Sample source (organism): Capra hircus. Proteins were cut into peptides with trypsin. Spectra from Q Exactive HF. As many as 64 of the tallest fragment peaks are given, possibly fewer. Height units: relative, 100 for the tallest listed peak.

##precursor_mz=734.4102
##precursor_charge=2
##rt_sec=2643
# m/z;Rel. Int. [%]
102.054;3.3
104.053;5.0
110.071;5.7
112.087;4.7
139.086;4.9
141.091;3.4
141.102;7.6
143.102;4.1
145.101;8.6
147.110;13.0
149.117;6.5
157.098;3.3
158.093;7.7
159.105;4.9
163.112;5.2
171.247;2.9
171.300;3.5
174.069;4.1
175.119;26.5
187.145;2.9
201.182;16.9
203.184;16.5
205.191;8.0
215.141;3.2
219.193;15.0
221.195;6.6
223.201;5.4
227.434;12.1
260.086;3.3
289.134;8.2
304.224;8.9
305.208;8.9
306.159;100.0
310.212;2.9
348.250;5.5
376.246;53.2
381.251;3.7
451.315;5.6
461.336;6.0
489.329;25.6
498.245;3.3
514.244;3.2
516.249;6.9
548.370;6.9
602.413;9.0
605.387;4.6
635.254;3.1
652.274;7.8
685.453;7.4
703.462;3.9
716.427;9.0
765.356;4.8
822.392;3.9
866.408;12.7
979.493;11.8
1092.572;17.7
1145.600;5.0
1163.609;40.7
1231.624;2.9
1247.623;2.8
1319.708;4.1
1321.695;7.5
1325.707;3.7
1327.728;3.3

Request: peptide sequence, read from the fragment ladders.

Given a precursor m/z of 734.4102 and a charge of 2+, the neutral mass equals 1466.806 Da.

The y ions, taken from the C-terminus, build up from water plus a proton (19.018):
y1 175.119: +156.101 = R
y2 306.159: +131.040 = M
y 652.274: +346.115 = a mass that would fit C(+57.02) + W
y 765.356: +113.082 = L/I
y 866.408: +101.052 = T
y 979.493: +113.085 = L/I
y 1092.572: +113.079 = L/I
Delta (MH+ - last y): 375.24 = A with the terminal +304.21

From a start of one proton (1.007), the b ions read from the N-terminal end:
b1 376.246: +375.239 = A with the terminal +304.21
b2 489.329: +113.083 = L/I
b3 602.413: +113.084 = L/I
b4 703.462: +101.049 = T

Partial sequence: (itraq8)-ALLTL<346.115>MR. L is written for L/I.

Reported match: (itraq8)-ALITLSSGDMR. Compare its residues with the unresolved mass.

346.115: SSGD, 346.112 by calculation
Total: 1466.807 Da calculated, 1466.806 Da from the precursor.

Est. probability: 0.99
Identified fragments:
104.05,imm(M)
112.09,imm(R-NH3)
158.09,y(1)-NH3
175.12,y(1)
187.15,internal-IT-CO
215.14,internal-IT
260.09,internal-SGD
289.13,y(2)-NH3
306.16,y(2)
348.25,a(1)
376.25,b(1)
461.34,a(2)
489.33,b(2)
602.41,b(3)
635.25,y(6)-NH3
652.27,y(6)
685.45,b(4)-H2O
703.46,b(4)
765.36,y(7)
866.41,y(8)
979.49,y(9)
1092.57,y(10)